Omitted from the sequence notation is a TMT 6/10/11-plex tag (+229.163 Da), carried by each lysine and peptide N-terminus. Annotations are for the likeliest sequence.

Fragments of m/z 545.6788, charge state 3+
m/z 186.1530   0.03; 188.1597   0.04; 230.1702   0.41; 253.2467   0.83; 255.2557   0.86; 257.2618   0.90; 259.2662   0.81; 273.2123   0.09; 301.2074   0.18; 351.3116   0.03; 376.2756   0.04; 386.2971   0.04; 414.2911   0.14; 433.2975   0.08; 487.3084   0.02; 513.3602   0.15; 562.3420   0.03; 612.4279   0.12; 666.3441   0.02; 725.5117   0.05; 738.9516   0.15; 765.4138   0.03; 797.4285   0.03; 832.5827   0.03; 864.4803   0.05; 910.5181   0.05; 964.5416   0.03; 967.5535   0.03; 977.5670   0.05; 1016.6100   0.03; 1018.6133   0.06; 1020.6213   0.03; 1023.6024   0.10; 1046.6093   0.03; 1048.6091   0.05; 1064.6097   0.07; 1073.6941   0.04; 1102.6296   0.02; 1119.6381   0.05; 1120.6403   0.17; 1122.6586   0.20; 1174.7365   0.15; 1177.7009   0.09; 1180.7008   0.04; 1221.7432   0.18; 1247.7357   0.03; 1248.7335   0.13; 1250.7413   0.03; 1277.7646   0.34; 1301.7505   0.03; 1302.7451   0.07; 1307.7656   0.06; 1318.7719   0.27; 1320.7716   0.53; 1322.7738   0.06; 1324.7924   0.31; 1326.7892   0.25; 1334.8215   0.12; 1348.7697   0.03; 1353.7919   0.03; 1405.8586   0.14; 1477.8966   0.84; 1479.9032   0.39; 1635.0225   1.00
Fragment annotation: none
Candidate peptides: no peptide assigned
Measured neutral mass: 1634.015 Da

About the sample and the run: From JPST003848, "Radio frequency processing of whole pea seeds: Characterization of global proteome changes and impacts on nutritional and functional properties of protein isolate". organism=Lathyrus oleraceus subsp. oleraceus. Cleaved with trypsin. Instrument | Q Exactive.